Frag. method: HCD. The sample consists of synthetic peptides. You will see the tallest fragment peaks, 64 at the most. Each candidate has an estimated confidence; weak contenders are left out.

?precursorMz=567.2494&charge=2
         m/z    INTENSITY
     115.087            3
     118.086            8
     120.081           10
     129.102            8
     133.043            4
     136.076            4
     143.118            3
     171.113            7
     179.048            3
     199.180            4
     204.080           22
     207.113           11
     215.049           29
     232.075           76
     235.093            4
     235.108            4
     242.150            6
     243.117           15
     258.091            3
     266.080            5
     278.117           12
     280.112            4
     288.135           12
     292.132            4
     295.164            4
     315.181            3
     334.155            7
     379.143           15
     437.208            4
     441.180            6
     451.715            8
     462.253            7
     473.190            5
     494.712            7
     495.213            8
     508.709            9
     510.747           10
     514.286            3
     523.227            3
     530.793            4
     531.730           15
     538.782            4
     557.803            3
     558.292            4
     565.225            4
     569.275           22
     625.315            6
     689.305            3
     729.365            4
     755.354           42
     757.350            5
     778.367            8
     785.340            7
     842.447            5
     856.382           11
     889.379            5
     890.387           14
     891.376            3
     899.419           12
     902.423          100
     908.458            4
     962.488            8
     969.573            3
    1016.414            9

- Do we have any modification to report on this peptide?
  Yes. Reportable: carbamidomethylation on C2 and carbamidomethylation on C7.

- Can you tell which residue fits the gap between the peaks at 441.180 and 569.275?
  The step is 128.095; lysine (K) has residue mass 128.095 and matches it.

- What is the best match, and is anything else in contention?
  AC(cam)FWKYC(cam)V (almost certain, 99%)

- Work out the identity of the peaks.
  902.423 is y6, 232.075 is b2, 755.354 is y5, 204.080 is a2, 569.275 is y4, 531.730 is y7^2, 379.143 is b3, 278.117 is y2, 856.382 is b6, 120.081 is imm. F, 508.709 is b7^2, 1016.414 is b7, 451.715 is y6^2, 118.086 is y1, 334.155 is internal-FW, 462.253 is internal-FWK, 441.180 is y3, 625.315 is internal-FWKY, 133.043 is imm. C(cam), 565.225 is b4, 136.076 is imm. Y, 315.181 is internal-WK